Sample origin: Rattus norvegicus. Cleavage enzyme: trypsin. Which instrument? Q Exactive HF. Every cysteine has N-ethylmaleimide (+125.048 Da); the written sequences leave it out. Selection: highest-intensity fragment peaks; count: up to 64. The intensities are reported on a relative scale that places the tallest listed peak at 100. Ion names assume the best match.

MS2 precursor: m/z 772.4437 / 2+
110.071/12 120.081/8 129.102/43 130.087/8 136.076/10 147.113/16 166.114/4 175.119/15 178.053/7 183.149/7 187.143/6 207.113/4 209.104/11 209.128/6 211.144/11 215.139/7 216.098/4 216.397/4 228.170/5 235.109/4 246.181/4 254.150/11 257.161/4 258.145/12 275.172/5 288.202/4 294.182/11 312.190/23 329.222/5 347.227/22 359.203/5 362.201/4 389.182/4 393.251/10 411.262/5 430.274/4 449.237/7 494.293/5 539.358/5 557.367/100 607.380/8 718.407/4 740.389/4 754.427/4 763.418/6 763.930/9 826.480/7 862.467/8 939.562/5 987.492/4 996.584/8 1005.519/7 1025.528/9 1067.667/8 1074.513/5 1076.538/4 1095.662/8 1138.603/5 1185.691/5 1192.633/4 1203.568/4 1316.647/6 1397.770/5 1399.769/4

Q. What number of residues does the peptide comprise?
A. A total of 15 residues.

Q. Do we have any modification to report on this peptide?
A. No, none.

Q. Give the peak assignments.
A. 129.102: y1-H2O | 130.087: y1-NH3 | 147.113: y1 | 257.161: y2-H2O | 258.145: y2-NH3 | 275.172: y2 | 359.203: b3 | 362.201: y3 | 449.237: y4 | 494.293: y10++ | 718.407: y7 | 763.930: prec-NH3++ | 826.480: b8 | 939.562: b9 | 996.584: b10 | 1095.662: b11 | 1185.691: y12 | 1397.770: b14

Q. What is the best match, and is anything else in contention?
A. TTRPTGVLLGVSSQK
Conf.: 99%

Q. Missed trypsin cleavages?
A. Missed cleavages: none.

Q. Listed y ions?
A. y1, y2, y3, y4, y7, y10 and y12.

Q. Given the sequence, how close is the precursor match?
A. m/z calculated: 772.4438. Resulting error: -0.1 ppm.

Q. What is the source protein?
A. Laminin subunit alpha 2 (Lama2, A0A8I5ZPP7), residues 3051 to 3065; number of other genes with the same peptide: 1.